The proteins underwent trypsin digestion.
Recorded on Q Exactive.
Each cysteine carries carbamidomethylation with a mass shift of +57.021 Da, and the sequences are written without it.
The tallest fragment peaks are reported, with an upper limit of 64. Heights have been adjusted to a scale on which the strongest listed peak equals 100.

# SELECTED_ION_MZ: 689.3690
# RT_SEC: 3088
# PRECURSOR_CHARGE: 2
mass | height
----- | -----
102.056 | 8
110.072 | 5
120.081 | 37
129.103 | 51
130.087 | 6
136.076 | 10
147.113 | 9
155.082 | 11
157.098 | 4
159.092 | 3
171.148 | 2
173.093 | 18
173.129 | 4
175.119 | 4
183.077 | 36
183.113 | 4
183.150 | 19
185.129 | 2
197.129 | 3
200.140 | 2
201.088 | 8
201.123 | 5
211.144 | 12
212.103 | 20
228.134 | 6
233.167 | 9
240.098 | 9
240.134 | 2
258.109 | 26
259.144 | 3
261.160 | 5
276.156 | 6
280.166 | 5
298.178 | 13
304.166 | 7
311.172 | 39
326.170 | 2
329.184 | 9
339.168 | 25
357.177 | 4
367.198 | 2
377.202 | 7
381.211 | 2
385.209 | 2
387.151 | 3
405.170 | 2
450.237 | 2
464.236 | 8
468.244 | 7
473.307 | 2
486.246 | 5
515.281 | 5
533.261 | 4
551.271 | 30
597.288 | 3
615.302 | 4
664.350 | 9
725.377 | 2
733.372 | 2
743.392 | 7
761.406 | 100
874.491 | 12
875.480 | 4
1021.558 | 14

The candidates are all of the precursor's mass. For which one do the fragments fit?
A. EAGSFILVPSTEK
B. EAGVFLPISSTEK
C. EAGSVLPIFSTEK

Best fit: B
Counting the matched b and y ions gives 6 for A, 13 for B and 6 for C.

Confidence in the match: 0.99
Labelled peaks:
y1: 147.113
y2: 276.156
y3: 377.202
y4: 464.236
y5: 551.271
y6: 664.350
y7: 761.406
y7^2: 381.211
y8: 874.491
y9: 1021.558
b2: 201.088
b3: 258.109
b4: 357.177
y1-18: 129.103
y1-17: 130.087
y5-18: 533.261
y7-18: 743.392
b2-18: 183.077
b3-18: 240.098
b4-18: 339.168
a1: 102.056
a2: 173.093
a4: 329.184
internal-GV: 157.098
internal-IS-28: 173.129
internal-IS-18: 183.113
internal-LP-28: 183.150
internal-IS: 201.123
internal-LP: 211.144
internal-AGV: 228.134
internal-FL-28: 233.167
internal-FL: 261.160
internal-PIS-18: 280.166
internal-PIS: 298.178
internal-GVF: 304.166
internal-PISS: 385.209
internal-PISSTE: 615.302
imm F: 120.081